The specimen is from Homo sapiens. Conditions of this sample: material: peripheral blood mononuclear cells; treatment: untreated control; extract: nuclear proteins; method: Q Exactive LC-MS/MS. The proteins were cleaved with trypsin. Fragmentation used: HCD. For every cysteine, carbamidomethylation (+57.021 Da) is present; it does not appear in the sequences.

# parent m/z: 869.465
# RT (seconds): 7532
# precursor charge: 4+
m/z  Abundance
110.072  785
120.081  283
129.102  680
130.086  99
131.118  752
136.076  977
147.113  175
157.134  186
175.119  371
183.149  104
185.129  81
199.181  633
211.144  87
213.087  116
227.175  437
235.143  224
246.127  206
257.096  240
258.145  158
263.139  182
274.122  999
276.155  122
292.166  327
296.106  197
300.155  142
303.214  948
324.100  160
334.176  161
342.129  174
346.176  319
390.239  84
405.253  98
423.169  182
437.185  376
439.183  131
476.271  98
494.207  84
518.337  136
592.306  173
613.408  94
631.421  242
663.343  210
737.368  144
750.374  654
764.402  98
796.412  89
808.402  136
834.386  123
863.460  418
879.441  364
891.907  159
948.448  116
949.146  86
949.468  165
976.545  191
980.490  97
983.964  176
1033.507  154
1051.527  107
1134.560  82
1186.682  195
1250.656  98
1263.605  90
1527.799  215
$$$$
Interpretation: ILYKLPGHAGSINEVAFHPDEPIIISASSDKR, probability 90%
Modifications: none; Molecular formula: C157H248N42O47; Share of listed intensity explained: 52%; Protein: U5 small nuclear ribonucleoprotein 40 kDa protein (SNRNP40, Q96DI7); Position in protein: 319-350; Protein's organism: Homo sapiens
What each peak is:
110.072,Imm-H
120.081,Imm-F
136.076,Imm-Y
175.119,y1
183.149,internal LP-CO
199.181,a2
211.144,internal LP
213.087,internal PD
227.175,b2
258.145,internal GSI
292.166,internal YK
300.155,internal EVA
303.214,y2
342.129,internal PDE
390.239,b3
405.253,internal LYK
439.183,internal PDEP
518.337,b4
592.306,y5
613.408,b5-H2O
631.421,b5
663.343,y6
750.374,y7
764.402,y14++
863.460,y8
976.545,y9
1186.682,y11
1527.799,y14